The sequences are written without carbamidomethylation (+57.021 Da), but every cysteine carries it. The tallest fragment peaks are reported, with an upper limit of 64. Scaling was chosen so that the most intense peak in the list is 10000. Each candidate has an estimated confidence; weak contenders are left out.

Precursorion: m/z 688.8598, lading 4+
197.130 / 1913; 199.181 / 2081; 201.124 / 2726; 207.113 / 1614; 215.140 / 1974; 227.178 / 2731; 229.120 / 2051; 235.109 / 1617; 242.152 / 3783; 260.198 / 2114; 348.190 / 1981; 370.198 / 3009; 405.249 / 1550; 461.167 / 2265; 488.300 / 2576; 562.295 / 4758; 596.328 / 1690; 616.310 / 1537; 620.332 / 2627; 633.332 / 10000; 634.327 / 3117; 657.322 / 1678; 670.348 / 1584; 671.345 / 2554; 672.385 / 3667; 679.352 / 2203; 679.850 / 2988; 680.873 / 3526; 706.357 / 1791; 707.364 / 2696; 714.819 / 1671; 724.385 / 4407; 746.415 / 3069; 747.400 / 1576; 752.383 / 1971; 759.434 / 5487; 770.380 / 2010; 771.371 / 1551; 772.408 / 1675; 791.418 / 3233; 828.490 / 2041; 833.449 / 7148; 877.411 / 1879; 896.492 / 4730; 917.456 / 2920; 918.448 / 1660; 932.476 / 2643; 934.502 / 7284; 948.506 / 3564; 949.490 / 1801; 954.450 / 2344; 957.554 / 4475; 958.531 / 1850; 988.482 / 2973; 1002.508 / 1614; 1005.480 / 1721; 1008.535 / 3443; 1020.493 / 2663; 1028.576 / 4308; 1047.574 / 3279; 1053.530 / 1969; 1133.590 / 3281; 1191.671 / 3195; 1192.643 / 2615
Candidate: FAAEHTIFASNTSSLQITSIANATTR
P(correct): 90%
Molecular formula: C119H190N34O41
Calculated mass: 2751.3828 Da
Precursor mass error: +9.9 ppm
Matched intensity: 27%
Backbone bonds with an ion: 10 of 25
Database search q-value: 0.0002
Protein match: Hydroxyacyl-coenzyme A dehydrogenase, mitochondrial (HADH, Q16836)
Protein positions: 137-162
Organism: Homo sapiens
Residues whose order the peaks leave open: F1-A2, A3-I7, S10-Q16, N22-R26
Peak labels:
y5: 562.295
y6-NH3: 616.310
y6: 633.332
y24++++: 634.327
y7: 746.415
b7-H2O: 752.383
b7: 770.380
y8: 833.449
b8: 917.456
y9: 934.502
b9: 988.482
y10: 1047.574

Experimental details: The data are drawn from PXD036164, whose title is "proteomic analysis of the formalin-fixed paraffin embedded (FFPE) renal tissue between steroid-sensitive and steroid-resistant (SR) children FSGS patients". Biological source: Homo sapiens. Conditions of this sample: material: kidney biopsy, formalin-fixed paraffin-embedded; clinical group: focal segmental glomerulosclerosis (children). The digestion used trypsin. The peptide ions were fragmented by HCD; the mass spectrometer was Q Exactive HF.